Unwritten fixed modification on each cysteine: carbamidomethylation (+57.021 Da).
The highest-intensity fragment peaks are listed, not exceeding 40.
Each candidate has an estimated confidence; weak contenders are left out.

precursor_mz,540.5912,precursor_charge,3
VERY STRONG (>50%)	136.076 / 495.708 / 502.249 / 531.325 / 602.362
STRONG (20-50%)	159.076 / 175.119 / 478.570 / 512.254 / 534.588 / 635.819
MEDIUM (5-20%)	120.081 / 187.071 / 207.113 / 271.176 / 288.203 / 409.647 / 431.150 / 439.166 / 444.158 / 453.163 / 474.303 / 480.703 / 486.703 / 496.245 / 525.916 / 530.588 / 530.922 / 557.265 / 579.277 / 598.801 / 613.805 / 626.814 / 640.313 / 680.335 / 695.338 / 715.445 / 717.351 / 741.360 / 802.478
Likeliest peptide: DAYISETSIAGSVLR plus a calcium ion in place of two protons (+37.947 Da), site not determined (90%)
Protein's organism: Mus musculus
Ion assignments: 175.119 = y1 +R, 288.203 = y2 +L, 474.303 = y4 +SV, 531.325 = y5 +G, 602.362 = y6 +A, 715.445 = y7 +I, 802.478 = y8 +S, 579.277 = y11^2 +SE[Cation:Ca]T, 635.819 = y12^2 +I, 717.351 = y13^2 +Y, 478.570 = y13^3, 502.249 = y14^3 +A, 187.071 = b2 +DA, 271.176 = y2-NH3, 626.814 = y12-H2O^2, 159.076 = a2, 534.588 = precursor-H2O^3, 136.076 = immonium Y

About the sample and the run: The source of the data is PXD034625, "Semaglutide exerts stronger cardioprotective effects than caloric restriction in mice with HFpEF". This one is from Mus musculus. Experimental condition: material: blood plasma. Enzyme used for proteolysis: trypsin. The technique used to fragment the peptides was HCD.